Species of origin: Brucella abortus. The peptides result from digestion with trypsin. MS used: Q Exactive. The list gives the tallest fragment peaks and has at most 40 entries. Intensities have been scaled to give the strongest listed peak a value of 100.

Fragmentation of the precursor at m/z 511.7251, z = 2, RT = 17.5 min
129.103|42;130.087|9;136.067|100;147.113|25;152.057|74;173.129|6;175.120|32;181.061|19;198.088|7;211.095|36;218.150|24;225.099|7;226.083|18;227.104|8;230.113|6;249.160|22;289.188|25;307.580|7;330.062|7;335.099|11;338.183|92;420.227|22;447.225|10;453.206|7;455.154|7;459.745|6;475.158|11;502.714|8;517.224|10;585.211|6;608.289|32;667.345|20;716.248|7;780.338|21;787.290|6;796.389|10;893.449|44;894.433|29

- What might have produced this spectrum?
  QNGDGMMAAK [firm, 99%]

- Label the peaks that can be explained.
  129.103 y1-H2O | 608.289 y6 | 147.113 y1 | 289.188 y3 | 218.150 y2 | 420.227 y4 | 780.338 y8 | 226.083 b2-NH3 | 130.087 y1-NH3 | 502.714 prec-H2O^2 | 225.099 b2-H2O | 455.154 b5-NH3 | 716.248 b7-H2O | 787.290 b8-H2O | 585.211 b6-H2O

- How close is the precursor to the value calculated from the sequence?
  m/z (calc) = 511.7233; error = +3.5 ppm.